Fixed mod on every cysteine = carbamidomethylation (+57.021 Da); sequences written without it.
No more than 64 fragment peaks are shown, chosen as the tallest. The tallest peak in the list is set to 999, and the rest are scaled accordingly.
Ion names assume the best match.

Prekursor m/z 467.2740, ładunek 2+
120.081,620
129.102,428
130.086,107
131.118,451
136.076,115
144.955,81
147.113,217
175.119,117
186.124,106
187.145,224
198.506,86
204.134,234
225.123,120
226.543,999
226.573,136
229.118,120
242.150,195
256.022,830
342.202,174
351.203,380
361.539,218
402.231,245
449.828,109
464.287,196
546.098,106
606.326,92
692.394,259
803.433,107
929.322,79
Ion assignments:
imm(F)	120.081
y1-18	129.102
y1-17	130.086
y1	147.113
y2-18	186.124
y2	204.134
b2-17	225.123
b2	242.150
EVL internal	342.202
y3	351.203
y4	464.287
y6	692.394
y7-17	803.433
Best candidate: LQEVLFGK (prob. 99%)
Mods: none
Molecular formula: C44H72N10O12
Monoisotopic mass: 932.5331 Da
Precursor error: +0.4 ppm
Neutral mass: 932.533 Da
Order not fixed by the main ion series: L1-Q2, E3-V4

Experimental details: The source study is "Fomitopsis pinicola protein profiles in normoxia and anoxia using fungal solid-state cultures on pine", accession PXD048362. This one is from Fomitopsis pinicola. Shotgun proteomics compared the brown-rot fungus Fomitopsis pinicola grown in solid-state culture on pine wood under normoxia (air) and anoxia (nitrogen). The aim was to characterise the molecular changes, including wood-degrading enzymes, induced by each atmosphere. Peptides were generated by digestion with trypsin. Acquired on Orbitrap Exploris 480.